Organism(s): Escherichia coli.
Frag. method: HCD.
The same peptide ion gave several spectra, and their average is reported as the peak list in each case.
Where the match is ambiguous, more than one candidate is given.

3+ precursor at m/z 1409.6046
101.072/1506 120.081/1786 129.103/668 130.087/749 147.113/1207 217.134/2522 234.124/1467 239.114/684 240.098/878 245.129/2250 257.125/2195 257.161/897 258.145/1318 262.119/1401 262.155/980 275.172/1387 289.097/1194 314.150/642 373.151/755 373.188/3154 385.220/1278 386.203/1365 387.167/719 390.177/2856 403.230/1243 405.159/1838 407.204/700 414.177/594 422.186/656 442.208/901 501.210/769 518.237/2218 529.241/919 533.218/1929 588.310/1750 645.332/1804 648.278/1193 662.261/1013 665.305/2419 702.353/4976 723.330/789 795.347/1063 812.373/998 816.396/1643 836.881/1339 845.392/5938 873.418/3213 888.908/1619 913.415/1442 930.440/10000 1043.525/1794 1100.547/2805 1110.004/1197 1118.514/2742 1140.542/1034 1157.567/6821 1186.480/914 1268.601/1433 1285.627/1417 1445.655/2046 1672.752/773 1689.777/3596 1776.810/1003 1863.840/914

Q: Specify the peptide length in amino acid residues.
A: It contains 39 residues.

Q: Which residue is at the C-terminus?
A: Lysine (K).

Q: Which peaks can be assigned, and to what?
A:
| m/z | ion |
|---|---|
| 147.113 | y1 +K |
| 275.172 | y2 +Q |
| 403.230 | y3 +Q |
| 588.310 | y5 +GQ |
| 645.332 | y6 +G |
| 702.353 | y7 +G |
| 816.396 | y8 +N |
| 873.418 | y9 +G |
| 930.440 | y10 +G |
| 1043.525 | y11 +L |
| 1100.547 | y12 +G |
| 1157.567 | y13 +G |
| 1285.627 | y14 +Q |
| 1445.655 | y15 +C(+57.02) |
| 723.330 | y15 2+ |
| 1689.777 | y17 +PF |
| 845.392 | y17 2+ |
| 1776.810 | y18 +S |
| 888.908 | y18 2+ |
| 1863.840 | y19 +S |
| 1118.514 | y22 2+ +PFQ |
| 262.119 | b2 +NF |
| 390.177 | b3 +Q |
| 518.237 | b4 +Q |
| 665.305 | b5 +F |
| 812.373 | b6 +F |
| 1186.480 | b10 |
| 129.103 | y1-H2O |
| 130.087 | y1-NH3 |
| 257.161 | y2-H2O |
| 258.145 | y2-NH3 |
| 385.220 | y3-H2O |
| 386.203 | y3-NH3 |
| 913.415 | y10-NH3 |
| 1140.542 | y13-NH3 |
| 1268.601 | y14-NH3 |
| 1672.752 | y17-NH3 |
| 836.881 | y17-NH3 2+ |
| 1110.004 | y22-NH3 2+ |
| 373.151 | b3-NH3 |
| 501.210 | b4-NH3 |
| 648.278 | b5-NH3 |
| 795.347 | b6-NH3 |
| 234.124 | a2 |
| 217.134 | internal-PF-CO |
| 245.129 | internal-PF |
| 257.125 | internal-QQ |
| 289.097 | internal-C(+57.02)Q |
| 314.150 | internal-GQQ |
| 373.188 | internal-PFQ |
| 405.159 | internal-PFC(+57.02) |
| 442.208 | internal-GQQQ |
| 533.218 | internal-PFC(+57.02)Q |
| 662.261 | internal-PFC(+57.02)QE |
| 101.072 | imm(Q) |
| 120.081 | imm(F) |

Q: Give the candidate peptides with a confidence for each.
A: NFQQFFGDDSPFC(+57.02)QEGSPFQSSPFC(+57.02)QGGLGGNGGGQQQK [99%]

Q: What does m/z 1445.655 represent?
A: That's y15 at m/z 1445.655, in other words the last 15 residues (CQGGLGGNGGGQQQK), charge 1+.

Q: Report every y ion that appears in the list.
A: y1, y2, y3, y5, y6, y7, y8, y9, y10, y11, y12, y13, y14, y15, y17, y18, y19 and y22.

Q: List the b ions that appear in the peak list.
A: b2, b3, b4, b5, b6 and b10.